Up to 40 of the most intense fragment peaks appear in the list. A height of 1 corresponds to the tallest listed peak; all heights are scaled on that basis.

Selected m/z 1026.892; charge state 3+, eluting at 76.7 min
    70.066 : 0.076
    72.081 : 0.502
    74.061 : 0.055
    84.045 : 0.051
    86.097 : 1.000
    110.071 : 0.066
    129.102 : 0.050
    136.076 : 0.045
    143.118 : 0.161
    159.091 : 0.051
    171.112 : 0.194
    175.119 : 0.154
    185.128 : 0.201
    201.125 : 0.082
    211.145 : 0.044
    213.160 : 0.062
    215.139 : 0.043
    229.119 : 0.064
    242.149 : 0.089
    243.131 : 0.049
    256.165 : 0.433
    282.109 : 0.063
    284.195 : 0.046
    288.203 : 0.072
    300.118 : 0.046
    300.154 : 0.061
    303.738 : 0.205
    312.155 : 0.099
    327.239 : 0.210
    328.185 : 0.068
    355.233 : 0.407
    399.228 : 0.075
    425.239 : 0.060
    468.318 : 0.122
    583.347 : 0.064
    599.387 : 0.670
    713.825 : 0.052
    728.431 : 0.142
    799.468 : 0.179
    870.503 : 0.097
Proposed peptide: IAAVLDDGPTQVGLESTVIDLTAAEPTILR (prob. 90%)
PTMs: none
Observed mass: 3077.654 Da
Peak labels: 175.12 y1 | 288.20 y2 | 599.39 y5 | 728.43 y6 | 799.47 y7 | 870.50 y8 | 185.13 b2 | 256.17 b3 | 355.23 b4 | 468.32 b5 | 583.35 b6 | 327.24 a4 | 143.12 int. AV-CO | 171.11 int. AV | 213.16 int. VL | 215.14 int. LT | 229.12 int. LD | 242.15 int. AAV | 284.20 int. AVL | 300.15 int. GLE | 328.19 int. VLD | 70.07 P immonium | 72.08 V immonium | 74.06 T immonium | 84.05 E-H2O immonium | 86.10 L/I immonium

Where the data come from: Taxon: Fructobacillus tropaeoli. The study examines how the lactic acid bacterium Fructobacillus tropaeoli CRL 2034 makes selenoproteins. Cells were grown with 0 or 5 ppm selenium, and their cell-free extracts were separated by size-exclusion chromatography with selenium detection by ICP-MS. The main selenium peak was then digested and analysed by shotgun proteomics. Recorded for this sample: strain: CRL 2034; material: cell-free extract; medium: MRSf; time: 24 h growth; extract: size-exclusion chromatography selenium peak fraction, trypsin digest. Cleavage enzyme: trypsin. For these measurements the instrument was Q Exactive HF and fragmentation was done by HCD.